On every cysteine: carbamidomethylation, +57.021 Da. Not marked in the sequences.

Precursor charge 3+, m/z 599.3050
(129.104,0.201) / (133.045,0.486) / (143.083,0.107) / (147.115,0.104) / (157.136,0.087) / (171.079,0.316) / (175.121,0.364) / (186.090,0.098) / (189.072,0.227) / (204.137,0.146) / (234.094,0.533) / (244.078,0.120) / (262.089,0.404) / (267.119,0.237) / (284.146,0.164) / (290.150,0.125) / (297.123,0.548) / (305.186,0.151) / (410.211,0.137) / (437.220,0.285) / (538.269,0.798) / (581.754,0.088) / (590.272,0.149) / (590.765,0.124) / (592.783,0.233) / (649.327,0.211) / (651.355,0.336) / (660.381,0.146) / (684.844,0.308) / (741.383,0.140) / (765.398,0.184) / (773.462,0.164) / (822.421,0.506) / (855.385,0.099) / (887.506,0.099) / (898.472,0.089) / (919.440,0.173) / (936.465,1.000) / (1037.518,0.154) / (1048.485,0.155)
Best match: EGQLAISNKDYTEAEK (probable, 90%)
Molecular formula: C76H122N20O30; Precursor mass error: +16.5 ppm; Explained intensity: 20%; Cleavages seen: 6 of 15; Precursor neutral mass: 1794.893 Da; Order taken from the database: E1-Q3, S7-K9, D10-E15
Ions assigned:
147.115 y1
855.385 y7
592.783 y10²⁺
649.327 y11²⁺
684.844 y12²⁺
741.383 y13²⁺
129.104 y1-H2O
297.123 b3-H2O
410.211 b4-H2O

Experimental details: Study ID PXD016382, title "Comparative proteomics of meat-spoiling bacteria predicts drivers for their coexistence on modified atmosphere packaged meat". Peptides were generated by digestion with trypsin. Instrument: Q Exactive HF-X (fragmentation by HCD).